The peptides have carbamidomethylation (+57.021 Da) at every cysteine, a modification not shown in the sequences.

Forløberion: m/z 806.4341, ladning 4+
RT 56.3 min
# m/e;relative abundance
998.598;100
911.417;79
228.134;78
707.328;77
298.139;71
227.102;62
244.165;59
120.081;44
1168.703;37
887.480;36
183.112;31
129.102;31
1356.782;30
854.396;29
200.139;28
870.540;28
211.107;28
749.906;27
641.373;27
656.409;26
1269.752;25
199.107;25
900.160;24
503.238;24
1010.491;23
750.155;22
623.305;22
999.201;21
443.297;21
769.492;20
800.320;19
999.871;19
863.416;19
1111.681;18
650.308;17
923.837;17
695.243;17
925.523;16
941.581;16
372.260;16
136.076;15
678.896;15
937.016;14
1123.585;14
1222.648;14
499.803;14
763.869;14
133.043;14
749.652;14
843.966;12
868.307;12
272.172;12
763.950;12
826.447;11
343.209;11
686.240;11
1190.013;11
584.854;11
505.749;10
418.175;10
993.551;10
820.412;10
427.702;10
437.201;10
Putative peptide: INPEAPLDKVCIVSCGLSTGLGATLNVAKPK
Confidence: near certain, 99%
Mods: only the fixed ones | Error: -2.5 ppm | Share of listed intensity explained: 63% | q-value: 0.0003 | Precursor neutral mass: 3221.707 Da | Residues whose order the peaks leave open: I1-N2, P3-E4, P6-C11, G16-L17, N26-V27, P30-K31
Marked peaks: 129.102 = y1-H2O, 133.043 = immonium C(cam), 199.107 = int. PE-CO, 200.139 = a2, 211.107 = b2-NH3, 227.102 = int. PE, 228.134 = b2, 244.165 = y2, 298.139 = int. PEA, 372.260 = y3, 418.175 = int. SCGL, 437.201 = b4-NH3, 443.297 = y4, 499.803 = y10++, 584.854 = y12++, 623.305 = int. PEAPLD, 656.409 = y6, 678.896 = y14++, 749.652 = y29++++, 749.906 = y29++++ iso1, 750.155 = y29++++ iso2, 763.950 = y16++, 769.492 = y7, 843.966 = y17++, 870.540 = y8, 887.480 = y18++, 900.160 = y26+++, 923.837 = y27+++, 937.016 = y19++, 941.581 = y9, 993.551 = y20++, 998.598 = y10, 999.201 = y29+++, 1111.681 = y11, 1168.703 = y12, 1269.752 = y13, 1356.782 = y14

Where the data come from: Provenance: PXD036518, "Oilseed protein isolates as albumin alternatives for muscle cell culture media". Experimental condition: organism: Brassica napus; material: rapeseed protein isolate; extract: alkaline extraction, acid precipitation, soluble at pH 7.2, ultrafiltration 3 kDa. Protease: trypsin. The measurements used Orbitrap Exploris 480 as the mass spectrometer and HCD for fragmentation.